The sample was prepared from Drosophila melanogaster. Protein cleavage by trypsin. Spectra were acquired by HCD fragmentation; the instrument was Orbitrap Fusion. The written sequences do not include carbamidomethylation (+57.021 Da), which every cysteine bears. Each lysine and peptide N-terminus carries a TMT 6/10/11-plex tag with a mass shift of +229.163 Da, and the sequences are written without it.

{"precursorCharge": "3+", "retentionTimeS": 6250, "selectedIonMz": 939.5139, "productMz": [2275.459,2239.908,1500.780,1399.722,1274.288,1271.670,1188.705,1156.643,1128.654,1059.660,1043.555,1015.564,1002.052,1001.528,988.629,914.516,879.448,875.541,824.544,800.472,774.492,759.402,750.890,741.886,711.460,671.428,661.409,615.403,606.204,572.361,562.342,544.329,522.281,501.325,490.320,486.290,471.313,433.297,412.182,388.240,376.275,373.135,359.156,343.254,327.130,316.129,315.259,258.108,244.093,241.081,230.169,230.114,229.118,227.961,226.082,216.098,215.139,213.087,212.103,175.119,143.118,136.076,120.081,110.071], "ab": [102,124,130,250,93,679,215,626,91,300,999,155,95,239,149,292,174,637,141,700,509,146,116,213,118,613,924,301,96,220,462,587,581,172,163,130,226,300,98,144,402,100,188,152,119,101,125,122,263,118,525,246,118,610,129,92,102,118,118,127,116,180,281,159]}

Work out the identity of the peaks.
{"376.275": "y1", "433.297": "y2", "562.342": "y3", "661.409": "y4", "774.492": "y5", "875.541": "y6", "988.629": "y7", "1059.660": "y8", "1188.705": "y9", "343.254": "b1", "471.313": "b2", "572.361": "b3", "671.428": "b4", "800.472": "b5", "914.516": "b6", "1043.555": "b7", "1156.643": "b8", "1271.670": "b9", "1399.722": "b10", "1500.780": "b11", "544.329": "y3-H2O", "315.259": "a1", "1015.564": "a7", "1128.654": "a8", "212.103": "int(QT-H2O)", "215.139": "int(LT)", "216.098": "int(EN-CO)", "226.082": "int(EN-H2O)", "229.118": "int(VE)", "230.114": "int(QT)", "244.093": "int(EN)", "258.108": "int(QE)", "359.156": "int(TQE)", "373.135": "int(ENE)", "230.169": "cleaved tag"}

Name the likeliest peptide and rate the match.
IQTVENELDQTQEALTLVT[+27.9949]GK (90%)

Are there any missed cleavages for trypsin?
Zero.

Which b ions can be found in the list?
b1, b2, b3, b4, b5, b6, b7, b8, b9, b10 and b11.

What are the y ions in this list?
y1, y2, y3, y4, y5, y6, y7, y8 and y9.

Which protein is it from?
Tropomyosin-1, isoforms 33/34 (Tm1, P49455), residues 50 to 70; the same sequence is also encoded elsewhere (other genes: 2).